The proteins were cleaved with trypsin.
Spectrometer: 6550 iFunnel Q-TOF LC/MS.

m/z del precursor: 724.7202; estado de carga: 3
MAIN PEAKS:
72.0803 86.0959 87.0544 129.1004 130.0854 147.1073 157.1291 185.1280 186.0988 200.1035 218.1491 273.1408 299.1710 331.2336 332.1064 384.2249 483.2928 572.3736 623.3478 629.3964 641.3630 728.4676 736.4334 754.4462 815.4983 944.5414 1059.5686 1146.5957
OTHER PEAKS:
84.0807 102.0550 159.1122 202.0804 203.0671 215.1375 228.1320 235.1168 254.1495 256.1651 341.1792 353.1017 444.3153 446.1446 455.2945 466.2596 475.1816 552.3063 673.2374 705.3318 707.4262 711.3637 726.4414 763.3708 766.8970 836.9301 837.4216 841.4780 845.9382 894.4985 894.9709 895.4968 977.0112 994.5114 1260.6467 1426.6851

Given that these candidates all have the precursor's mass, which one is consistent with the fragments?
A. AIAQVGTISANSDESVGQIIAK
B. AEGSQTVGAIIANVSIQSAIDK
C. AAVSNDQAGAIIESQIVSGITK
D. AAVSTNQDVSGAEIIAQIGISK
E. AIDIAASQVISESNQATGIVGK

A, namely AIAQVGTISANSDESVGQIIAK.

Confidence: firm
Assignments: 72.0803 -> imm. V; 84.0807 -> imm. K-NH3; 86.0959 -> imm. L/I; 87.0544 -> imm. N; 102.0550 -> imm. E; 130.0854 -> y1-NH3; 185.1280 -> b2; 200.1035 -> int. AQ; 202.0804 -> int. NS; 203.0671 -> int. SD; 215.1375 -> int. TI; 218.1491 -> y2; 228.1320 -> int. QV; 256.1651 -> b3; 299.1710 -> int. AQV; 331.2336 -> y3; 332.1064 -> int. SDE; 384.2249 -> b4; 444.3153 -> y4; 455.2945 -> a5; 466.2596 -> b5-NH3; 483.2928 -> b5; 572.3736 -> y5; 623.3478 -> b7-H2O; 629.3964 -> y6; 641.3630 -> b7; 728.4676 -> y7; 736.4334 -> b8-H2O; 754.4462 -> b8; 815.4983 -> y8; 836.9301 -> y17-NH3 2+; 841.4780 -> b9; 894.4985 -> b10-H2O; 894.9709 -> y18 2+; 895.4968 -> b10-NH3; 944.5414 -> y9; 994.5114 -> y20 2+; 1059.5686 -> y10; 1146.5957 -> y11; 1260.6467 -> y12; 1426.6851 -> b15-H2O